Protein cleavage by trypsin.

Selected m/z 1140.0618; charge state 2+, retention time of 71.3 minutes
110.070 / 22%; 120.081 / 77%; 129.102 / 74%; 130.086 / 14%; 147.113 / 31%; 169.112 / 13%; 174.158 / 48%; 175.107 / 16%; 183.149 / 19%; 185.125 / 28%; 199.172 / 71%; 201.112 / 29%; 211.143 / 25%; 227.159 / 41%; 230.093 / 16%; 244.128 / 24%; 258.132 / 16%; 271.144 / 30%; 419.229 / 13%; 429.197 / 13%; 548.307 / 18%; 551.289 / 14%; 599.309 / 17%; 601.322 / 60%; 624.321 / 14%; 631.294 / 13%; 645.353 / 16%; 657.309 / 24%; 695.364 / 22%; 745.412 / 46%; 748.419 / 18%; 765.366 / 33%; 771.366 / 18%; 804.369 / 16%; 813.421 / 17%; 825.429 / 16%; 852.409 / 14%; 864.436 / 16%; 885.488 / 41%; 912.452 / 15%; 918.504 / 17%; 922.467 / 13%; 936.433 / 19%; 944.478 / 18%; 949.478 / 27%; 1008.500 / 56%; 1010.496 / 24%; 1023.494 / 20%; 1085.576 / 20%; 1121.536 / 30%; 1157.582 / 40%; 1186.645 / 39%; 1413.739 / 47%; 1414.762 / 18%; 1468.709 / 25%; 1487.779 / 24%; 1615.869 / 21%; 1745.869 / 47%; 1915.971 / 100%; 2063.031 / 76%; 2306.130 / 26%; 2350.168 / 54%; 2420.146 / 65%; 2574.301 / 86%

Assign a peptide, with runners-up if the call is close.
DTFGIEEGLMTTVHSITATQK
Conf.: very strong
Competing matches: nothing close

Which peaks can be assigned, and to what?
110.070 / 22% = immonium H; 120.081 / 77% = immonium F; 129.102 / 74% = y1-H2O+; 130.086 / 14% = y1-NH3+; 147.113 / 31% = y1+; 169.112 / 13% = unknown; 174.158 / 48% = unknown; 175.107 / 16% = unknown; 183.149 / 19% = unknown; 185.125 / 28% = unknown; 199.172 / 71% = unknown; 201.112 / 29% = unknown; 211.143 / 25% = unknown; 227.159 / 41% = unknown; 230.093 / 16% = unknown; 244.128 / 24% = unknown; 258.132 / 16% = unknown; 271.144 / 30% = unknown; 419.229 / 13% = internal-TFGI; 429.197 / 13% = internal-GIEE; 548.307 / 18% = y5+; 551.289 / 14% = unknown; 599.309 / 17% = unknown; 601.322 / 60% = unknown; 624.321 / 14% = unknown; 631.294 / 13% = unknown; 645.353 / 16% = unknown; 657.309 / 24% = unknown; 695.364 / 22% = unknown; 745.412 / 46% = unknown; 748.419 / 18% = y7+; 765.366 / 33% = unknown; 771.366 / 18% = unknown; 804.369 / 16% = unknown; 813.421 / 17% = unknown; 825.429 / 16% = unknown; 852.409 / 14% = unknown; 864.436 / 16% = y16-H2O++; 885.488 / 41% = y8+; 912.452 / 15% = unknown; 918.504 / 17% = unknown; 922.467 / 13% = unknown; 936.433 / 19% = unknown; 944.478 / 18% = unknown; 949.478 / 27% = y18-H2O++; 1008.500 / 56% = unknown; 1010.496 / 24% = unknown; 1023.494 / 20% = y19-NH3++; 1085.576 / 20% = y10+; 1121.536 / 30% = unknown; 1157.582 / 40% = unknown; 1186.645 / 39% = y11+; 1413.739 / 47% = y13-NH3+; 1414.762 / 18% = unknown; 1468.709 / 25% = unknown; 1487.779 / 24% = y14+; 1615.869 / 21% = unknown; 1745.869 / 47% = y16+; 1915.971 / 100% = y18+; 2063.031 / 76% = y19+; 2306.130 / 26% = unknown; 2350.168 / 54% = unknown; 2420.146 / 65% = unknown; 2574.301 / 86% = unknown

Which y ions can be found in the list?
y1, y5, y7, y8, y10, y11, y14, y16, y18 and y19.

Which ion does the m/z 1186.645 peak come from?
m/z 1186.645 is labelled y11+, which refers to the last 11 residues (TTVHSITATQK), charge 1+.